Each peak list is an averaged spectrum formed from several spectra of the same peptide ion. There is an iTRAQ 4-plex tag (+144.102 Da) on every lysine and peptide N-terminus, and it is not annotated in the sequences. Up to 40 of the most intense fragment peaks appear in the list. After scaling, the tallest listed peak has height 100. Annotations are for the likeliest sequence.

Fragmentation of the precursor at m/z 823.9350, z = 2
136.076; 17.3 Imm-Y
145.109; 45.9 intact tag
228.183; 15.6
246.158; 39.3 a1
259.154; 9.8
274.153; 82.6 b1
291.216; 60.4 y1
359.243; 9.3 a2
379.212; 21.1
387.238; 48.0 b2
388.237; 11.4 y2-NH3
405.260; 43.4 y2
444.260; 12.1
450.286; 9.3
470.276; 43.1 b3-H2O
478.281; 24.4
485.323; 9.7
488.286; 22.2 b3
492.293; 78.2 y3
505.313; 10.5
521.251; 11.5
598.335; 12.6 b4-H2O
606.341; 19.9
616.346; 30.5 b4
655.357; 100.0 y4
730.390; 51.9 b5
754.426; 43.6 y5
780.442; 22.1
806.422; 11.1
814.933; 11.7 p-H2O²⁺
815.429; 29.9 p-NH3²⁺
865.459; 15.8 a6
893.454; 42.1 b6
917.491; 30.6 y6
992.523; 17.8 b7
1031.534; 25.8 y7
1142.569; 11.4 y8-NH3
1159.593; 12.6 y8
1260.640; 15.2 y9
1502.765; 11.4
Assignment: ELTQNYVYSNK
Match confidence: secure
PTMs: only the fixed ones
Elemental formula: C68[13C]6H115N17[15N]2O23
Bonds covered: 10 of 10
Stretches of unproven order: none

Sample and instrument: Sample source (organism): Plasmodium falciparum. Precursors were fragmented using HCD.